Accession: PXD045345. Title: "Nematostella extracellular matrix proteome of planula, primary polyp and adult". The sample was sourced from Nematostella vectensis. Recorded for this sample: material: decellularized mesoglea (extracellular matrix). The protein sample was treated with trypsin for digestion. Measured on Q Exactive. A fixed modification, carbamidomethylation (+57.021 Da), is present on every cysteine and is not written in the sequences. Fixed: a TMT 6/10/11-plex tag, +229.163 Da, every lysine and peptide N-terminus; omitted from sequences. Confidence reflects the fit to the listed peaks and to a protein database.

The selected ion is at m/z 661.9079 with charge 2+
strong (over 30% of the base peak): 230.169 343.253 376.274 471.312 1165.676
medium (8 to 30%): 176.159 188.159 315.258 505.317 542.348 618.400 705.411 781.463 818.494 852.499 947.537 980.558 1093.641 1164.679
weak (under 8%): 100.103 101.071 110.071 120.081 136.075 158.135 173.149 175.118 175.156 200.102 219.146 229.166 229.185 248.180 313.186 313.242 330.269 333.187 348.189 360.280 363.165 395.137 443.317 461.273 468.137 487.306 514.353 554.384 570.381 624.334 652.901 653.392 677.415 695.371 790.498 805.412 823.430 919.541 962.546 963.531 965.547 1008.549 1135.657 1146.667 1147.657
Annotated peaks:
y1 +K	376.274
y2 +E	505.317
y3 +L	618.400
y4 +Y	781.463
y5 +A	852.499
y6 +Q	980.558
b1 +L	343.253
b2 +Q	471.312
b3 +A	542.348
b4 +Y	705.411
b5 +L	818.494
b6 +E	947.537
y2-H2O	487.306
y6-H2O	962.546
y6-NH3	963.531
a1	315.258
a2	443.317
a3	514.353
a4	677.415
a5	790.498
a6	919.541
p-H2O++	652.901
p-NH3++	653.392
internal-QA	200.102
internal-AYL	348.189
internal-QAY	363.165
imm(Q)	101.071
imm(Y)	136.075
intact tag	230.169
Peptide call: LQAYLEK, probability 0.99
Mods: only the fixed ones | Elemental formula: C56[13C]8H105N11[15N]2O16 | Error: +0.1 ppm | Bond coverage: 6 of 6 | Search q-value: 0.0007 | Order not shown by the fragments: none